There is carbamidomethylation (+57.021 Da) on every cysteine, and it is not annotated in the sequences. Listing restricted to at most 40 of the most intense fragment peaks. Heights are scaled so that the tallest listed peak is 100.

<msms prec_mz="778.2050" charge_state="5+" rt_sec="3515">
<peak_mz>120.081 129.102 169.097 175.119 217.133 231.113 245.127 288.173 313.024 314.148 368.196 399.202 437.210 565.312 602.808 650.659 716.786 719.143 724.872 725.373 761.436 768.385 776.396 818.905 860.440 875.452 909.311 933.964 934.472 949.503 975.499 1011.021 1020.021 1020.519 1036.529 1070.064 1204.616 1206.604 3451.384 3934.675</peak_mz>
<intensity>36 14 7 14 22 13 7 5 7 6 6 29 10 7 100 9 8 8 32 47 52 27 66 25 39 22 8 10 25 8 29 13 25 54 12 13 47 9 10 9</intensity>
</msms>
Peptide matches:
- GGKPQFGLGELSAHATPAFTAVLTSPFPASGMPVKFDR: 90%
Mods: none | Molecular formula: C178H272N46O50S | Monoisotopic mass: 3885.9876 Da | Share of listed intensity explained: 80% | Cleavages seen: 15 of 37 | Protein: Collagen alpha-2(VIII) chain (COL8A2, P25067) | Location: 559-596 | Protein's organism: Homo sapiens | Measured neutral mass: 3885.989 Da | Residues whose order the peaks leave open: G1-T16, P17-A18, T20-A21, P26-F27, P28-A29, G31-M32, P33-V34, F36-D37
Fragment matches: 175.119 (y1), 437.210 (y3), 565.312 (y4), 761.436 (y6), 949.503 (y8), 1036.529 (y9), 1204.616 (y11), 602.808 (y11(2+)), 724.872 (y13(2+)), 768.385 (y14(2+)), 818.905 (y15(2+)), 875.452 (y16(2+)), 1011.021 (y19(2+)), 776.396 (b16(2+)), 860.440 (b18(2+)), 933.964 (b19(2+)), 1020.021 (b21(2+)), 975.499 (b20-18(2+)), 169.097 (internal PA), 217.133 (internal PF-28), 245.127 (internal PF), 120.081 (imm F), 725.373 (y13(2+) iso1), 1020.519 (b21(2+) iso1)

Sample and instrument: Source species: Homo sapiens. Cleavage enzyme: trypsin. Fragmentation = HCD.